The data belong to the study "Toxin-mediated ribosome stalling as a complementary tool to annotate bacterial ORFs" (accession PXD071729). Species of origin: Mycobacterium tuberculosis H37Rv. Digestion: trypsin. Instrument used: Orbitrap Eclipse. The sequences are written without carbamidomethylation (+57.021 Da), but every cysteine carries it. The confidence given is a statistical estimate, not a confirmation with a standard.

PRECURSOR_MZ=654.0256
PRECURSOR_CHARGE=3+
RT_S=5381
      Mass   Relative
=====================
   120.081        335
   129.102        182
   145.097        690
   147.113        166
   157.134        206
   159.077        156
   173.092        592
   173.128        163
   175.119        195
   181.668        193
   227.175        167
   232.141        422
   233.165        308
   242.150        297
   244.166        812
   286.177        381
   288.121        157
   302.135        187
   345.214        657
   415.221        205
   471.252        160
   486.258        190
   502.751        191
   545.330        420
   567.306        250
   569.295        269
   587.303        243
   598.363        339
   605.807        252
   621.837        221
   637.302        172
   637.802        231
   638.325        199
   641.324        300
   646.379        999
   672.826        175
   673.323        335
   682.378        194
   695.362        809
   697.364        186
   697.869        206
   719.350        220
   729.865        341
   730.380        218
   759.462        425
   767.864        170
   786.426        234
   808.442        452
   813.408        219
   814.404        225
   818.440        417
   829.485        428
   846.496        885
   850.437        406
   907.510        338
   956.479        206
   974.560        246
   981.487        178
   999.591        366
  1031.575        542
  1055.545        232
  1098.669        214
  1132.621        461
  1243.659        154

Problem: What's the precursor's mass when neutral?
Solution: By the relation M = (m/z − 1.00728) × 3, M is 1959.055 Da.

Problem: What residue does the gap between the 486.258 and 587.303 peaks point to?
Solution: A gap of 101.045 fits threonine (T), residue mass 101.048.

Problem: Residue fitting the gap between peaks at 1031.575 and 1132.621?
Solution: Gap 101.046: threonine (T), residue mass 101.048.

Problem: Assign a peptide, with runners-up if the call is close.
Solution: TAIAETLQTGQSLTSITPK
Match confidence: 99%
Could also be: -

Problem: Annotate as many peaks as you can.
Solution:
  646.38 y(6)
  846.50 y(8)
  244.17 y(2)
  145.10 a(2)
  345.21 y(3)
  173.09 b(2)
  1031.58 y(10)
  1132.62 y(11)
  759.46 y(7)
  545.33 y(5)
  286.18 b(3)
  242.15 int. LQ
  569.30 b(6)-18
  974.56 y(9)
  587.30 b(6)
  621.84 y(12)-18^2
  415.22 int. IAET
  682.38 b(7)-18
  486.26 b(5)
  302.14 int. AET
  129.10 y(1)-18
  147.11 y(1)
  1243.66 y(12)-17
Likely co-fragmented peptide: TGELQIGDAAVVIGASAPHR [z=3] - b(2) 159.08, y(1) 175.12, b(3) 288.12, y(7) 695.36, y(8) 808.44, y(9) 907.51, b(11) 1055.55